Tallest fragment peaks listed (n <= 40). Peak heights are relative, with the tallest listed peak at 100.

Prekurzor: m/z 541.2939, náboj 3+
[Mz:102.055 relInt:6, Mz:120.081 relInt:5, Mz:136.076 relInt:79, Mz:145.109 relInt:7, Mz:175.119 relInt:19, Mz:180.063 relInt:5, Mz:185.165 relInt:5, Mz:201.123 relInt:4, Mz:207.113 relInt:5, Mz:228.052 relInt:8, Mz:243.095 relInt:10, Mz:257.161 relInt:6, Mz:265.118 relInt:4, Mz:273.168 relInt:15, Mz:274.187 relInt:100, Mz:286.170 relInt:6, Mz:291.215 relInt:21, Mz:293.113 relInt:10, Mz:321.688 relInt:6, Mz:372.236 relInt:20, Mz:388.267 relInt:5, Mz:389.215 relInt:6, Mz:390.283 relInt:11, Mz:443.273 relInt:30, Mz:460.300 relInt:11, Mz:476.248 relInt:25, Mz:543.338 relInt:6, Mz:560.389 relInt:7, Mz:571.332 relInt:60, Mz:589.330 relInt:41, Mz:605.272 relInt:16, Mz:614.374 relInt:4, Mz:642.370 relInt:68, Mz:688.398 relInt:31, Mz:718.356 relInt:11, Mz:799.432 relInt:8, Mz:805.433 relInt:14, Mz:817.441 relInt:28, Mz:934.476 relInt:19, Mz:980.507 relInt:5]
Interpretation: (itraq4)-QVAQAYEVLSDVR (0.99)
Chemical formula: C68[13C]3H116N19[15N]O23
Precursor error: +0.3 ppm
Cleavages seen: 12 of 12
Protein match: DnaJ homolog subfamily B member 3 (Dnajb3, O35723)
Position in protein: 48-60
Measured neutral mass: 1620.860 Da
Fragment assignments:
175.119 y1
274.187 y2
389.215 y3
476.248 y4
589.330 y5
688.398 y6
817.441 y7
980.507 y8
273.168 b1
372.236 b2
443.273 b3
571.332 b4
642.370 b5
805.433 b6
934.476 b7
257.161 y2-NH3
799.432 y7-H2O
543.338 a4
614.374 a5
201.123 internal LS
265.118 internal YE-CO
293.113 internal YE
102.055 Imm-E
136.076 Imm-Y
145.109 cleaved tag

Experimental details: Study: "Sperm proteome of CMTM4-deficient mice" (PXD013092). Derived from Mus musculus. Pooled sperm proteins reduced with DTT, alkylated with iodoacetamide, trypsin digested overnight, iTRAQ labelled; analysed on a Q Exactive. Proteolysis: trypsin. Analysis was carried out on Q Exactive.